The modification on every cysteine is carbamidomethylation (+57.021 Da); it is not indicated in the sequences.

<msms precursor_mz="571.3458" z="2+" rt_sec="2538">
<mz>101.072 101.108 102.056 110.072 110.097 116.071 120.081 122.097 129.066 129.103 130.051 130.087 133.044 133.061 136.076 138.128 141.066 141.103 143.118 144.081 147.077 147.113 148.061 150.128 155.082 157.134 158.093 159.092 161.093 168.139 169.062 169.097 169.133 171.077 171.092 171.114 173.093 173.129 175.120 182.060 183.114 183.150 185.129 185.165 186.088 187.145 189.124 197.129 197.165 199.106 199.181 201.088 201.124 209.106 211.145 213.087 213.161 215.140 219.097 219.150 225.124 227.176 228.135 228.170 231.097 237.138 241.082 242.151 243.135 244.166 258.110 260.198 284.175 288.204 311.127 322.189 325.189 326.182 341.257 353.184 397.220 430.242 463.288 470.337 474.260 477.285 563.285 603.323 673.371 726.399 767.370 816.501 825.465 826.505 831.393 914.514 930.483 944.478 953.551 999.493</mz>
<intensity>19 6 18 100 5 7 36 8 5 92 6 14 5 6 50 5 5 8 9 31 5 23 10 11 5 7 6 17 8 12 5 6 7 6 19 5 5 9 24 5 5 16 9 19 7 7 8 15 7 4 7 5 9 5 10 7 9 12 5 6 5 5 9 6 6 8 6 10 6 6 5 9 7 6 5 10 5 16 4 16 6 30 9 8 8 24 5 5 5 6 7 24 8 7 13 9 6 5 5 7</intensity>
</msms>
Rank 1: KVIQYLAHVA [0.75]
Measured neutral mass: 1140.677 Da
Peak identities:
imm. Q 101.072
a(1) 101.108
imm. H 110.072
imm. Y 136.076
y(2)-H2O 171.114
y(2) 189.124
b(2)-NH3 211.145
b(2) 228.170
internal LAH 322.189
y(3) 326.182
b(3) 341.257
y(4) 397.220
b(8) 2+ 477.285
y(6) 673.371
b(7) 816.501
y(8) 914.514
b(8) 953.551

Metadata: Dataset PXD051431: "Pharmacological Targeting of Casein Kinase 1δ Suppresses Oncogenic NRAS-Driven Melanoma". The sample analysed here came from Homo sapiens. Recorded for this sample: strain: SK-MEL-103; material: cells; treatment: bait: FLAG-S-NRAS Q61R; extract: tandem affinity purification (anti-FLAG then S-protein). Protease: trypsin. Instrument and fragmentation method: Q Exactive, HCD.